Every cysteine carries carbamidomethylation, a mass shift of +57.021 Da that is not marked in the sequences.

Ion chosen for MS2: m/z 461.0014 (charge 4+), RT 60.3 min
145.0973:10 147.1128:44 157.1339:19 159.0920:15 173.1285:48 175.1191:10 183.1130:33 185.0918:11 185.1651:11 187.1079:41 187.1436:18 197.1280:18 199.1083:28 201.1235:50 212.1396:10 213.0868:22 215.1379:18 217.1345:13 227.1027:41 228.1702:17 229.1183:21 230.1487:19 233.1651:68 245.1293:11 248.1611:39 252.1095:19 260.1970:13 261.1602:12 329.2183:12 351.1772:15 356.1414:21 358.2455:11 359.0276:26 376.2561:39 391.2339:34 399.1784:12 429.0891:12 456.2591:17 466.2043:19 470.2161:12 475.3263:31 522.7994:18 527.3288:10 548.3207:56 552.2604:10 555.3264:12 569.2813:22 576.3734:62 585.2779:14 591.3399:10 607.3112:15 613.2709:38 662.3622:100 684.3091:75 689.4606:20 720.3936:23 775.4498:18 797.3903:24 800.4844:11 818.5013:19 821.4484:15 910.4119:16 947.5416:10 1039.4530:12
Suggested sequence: LDVNHFAPEELTVKTK (prob. 99%)
Formula: C83H133N21O26; Theoretical neutral mass: 1839.9731 Da; Error: +1.9 ppm; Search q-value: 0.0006; Protein: Heat shock protein beta-1 (HSPB1, A0A3Q2GTN6); Location: 103-118; Organism: Equus caballus; Residues whose order the peaks leave open: L1-D2, V3-A7
Annotation:
mz,ion
576.3734,y(5)
201.1235,a(2)
147.1128,y(1)
376.2561,y(3)
248.1611,y(2)
475.3263,y(4)
797.3903,b(7)
229.1183,b(2)
689.4606,y(6)
818.5013,y(7)
230.1487,y(2)-H2O
466.2043,DVNH internal
522.7994,y(9)^2
351.1772,VNH internal
470.2161,NHFA internal
399.1784,NHF internal
329.2183,TVK internal
358.2455,y(3)-H2O
800.4844,y(7)-H2O
947.5416,y(8)

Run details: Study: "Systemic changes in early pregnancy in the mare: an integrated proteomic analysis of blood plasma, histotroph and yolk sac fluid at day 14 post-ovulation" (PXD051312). Taxonomy: Equus caballus. The study examines systemic proteome changes in early equine pregnancy by comparing blood plasma from pregnant and non-pregnant Thoroughbred mares at day 14 after ovulation. Plasma results were aligned with proteomes of uterine fluid (histotroph) and conceptus yolk sac fluid from 14-day pregnant mares. Digestion protease: trypsin. MS/MS fragmentation: HCD.